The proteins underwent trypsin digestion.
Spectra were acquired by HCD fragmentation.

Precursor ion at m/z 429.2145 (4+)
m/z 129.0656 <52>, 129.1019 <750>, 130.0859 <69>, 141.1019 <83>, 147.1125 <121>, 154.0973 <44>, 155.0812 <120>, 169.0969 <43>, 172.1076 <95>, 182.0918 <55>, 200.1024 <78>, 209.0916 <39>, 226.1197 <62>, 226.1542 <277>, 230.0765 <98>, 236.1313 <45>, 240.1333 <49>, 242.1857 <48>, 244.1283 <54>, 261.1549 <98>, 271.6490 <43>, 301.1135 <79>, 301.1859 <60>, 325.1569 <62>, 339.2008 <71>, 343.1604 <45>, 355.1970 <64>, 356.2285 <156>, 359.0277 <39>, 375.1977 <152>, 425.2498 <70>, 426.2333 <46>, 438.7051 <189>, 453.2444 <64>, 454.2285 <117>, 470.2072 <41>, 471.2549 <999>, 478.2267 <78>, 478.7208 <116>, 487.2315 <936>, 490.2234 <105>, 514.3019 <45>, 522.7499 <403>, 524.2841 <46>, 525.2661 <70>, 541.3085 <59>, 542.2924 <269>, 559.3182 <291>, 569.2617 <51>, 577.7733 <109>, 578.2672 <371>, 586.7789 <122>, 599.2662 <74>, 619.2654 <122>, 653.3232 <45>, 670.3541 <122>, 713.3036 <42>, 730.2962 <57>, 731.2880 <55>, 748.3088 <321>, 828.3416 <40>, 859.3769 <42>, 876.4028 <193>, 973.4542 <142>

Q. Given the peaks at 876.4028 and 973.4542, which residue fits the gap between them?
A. A residue mass of 97.0528, that of proline (P), matches the observed gap of 97.0514.

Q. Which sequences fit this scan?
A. KLNDAQAPKEEDNNK
Conf.: 0.99
Could also be: n/a

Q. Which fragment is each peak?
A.
- y1, 147.1125
- y2, 261.1549
- y3, 375.1977
- y4, 490.2234
- y5, 619.2654
- y6, 748.3088
- y7, 876.4028
- y7²⁺, 438.7051
- y8, 973.4542
- y8²⁺, 487.2315
- y8³⁺, 325.1569
- y9²⁺, 522.7499
- y10²⁺, 586.7789
- b2, 242.1857
- b3, 356.2285
- b4, 471.2549
- b4²⁺, 236.1313
- b5, 542.2924
- b5²⁺, 271.6490
- b6, 670.3541
- y1-H2O, 129.1019
- y1-NH3, 130.0859
- y2-NH3, 244.1283
- y6-H2O, 730.2962
- y6-NH3, 731.2880
- y7-NH3, 859.3769
- y8-H2O²⁺, 478.2267
- y8-NH3²⁺, 478.7208
- y10-H2O²⁺, 577.7733
- y10-NH3²⁺, 578.2672
- b3-NH3, 339.2008
- b4-H2O, 453.2444
- b4-NH3, 454.2285
- b5-H2O, 524.2841
- b5-NH3, 525.2661
- b6-NH3, 653.3232
- internal AP-CO, 141.1019
- internal AP, 169.0969
- internal AQ-CO, 172.1076
- internal AQ, 200.1024
- internal PK, 226.1542
- internal ND, 230.0765
- internal NDA, 301.1135
- internal LND, 343.1604
- internal PKE, 355.1970
- internal QAPK, 425.2498
- internal APKE, 426.2333
- internal PKEED, 599.2662
- internal PKEEDN, 713.3036